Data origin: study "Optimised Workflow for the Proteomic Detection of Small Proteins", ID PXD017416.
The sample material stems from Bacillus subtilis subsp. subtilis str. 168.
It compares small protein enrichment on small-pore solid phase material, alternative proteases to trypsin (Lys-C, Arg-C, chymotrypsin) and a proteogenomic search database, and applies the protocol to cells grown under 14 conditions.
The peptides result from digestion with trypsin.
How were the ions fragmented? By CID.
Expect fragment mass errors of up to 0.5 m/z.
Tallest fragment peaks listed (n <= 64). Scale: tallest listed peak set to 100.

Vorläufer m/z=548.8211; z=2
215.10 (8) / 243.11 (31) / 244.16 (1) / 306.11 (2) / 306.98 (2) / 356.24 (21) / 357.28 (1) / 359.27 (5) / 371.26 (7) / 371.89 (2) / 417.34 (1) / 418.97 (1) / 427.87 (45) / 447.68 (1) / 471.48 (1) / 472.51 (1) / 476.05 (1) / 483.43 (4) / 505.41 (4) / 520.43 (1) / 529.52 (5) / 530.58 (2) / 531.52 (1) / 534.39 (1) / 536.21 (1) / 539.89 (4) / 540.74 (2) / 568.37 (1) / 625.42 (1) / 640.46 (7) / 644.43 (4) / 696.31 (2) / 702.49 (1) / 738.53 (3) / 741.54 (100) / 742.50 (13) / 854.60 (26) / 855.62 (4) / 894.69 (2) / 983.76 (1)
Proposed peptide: LELPDGIRAL [99%]
Monoisotopic mass: 1095.6288 Da
Error: -1.1 ppm
Share of listed intensity explained: 86%
From protein: Large ribosomal subunit protein bL9 (rplI, P37437)
Residues: 115-124
Neutral mass: 1095.628 Da
Termini: one end was not made by the enzyme
Interpreted peaks: 215.10 a2; 243.11 b2; 356.24 b3; 357.28 b3 iso1; 359.27 y3; 371.26 y7++; 427.87 y8++; 529.52 y5; 539.89 parent-H2O++; 644.43 y6; 738.53 b7; 741.54 y7; 742.50 y7 iso1; 854.60 y8; 855.62 y8 iso1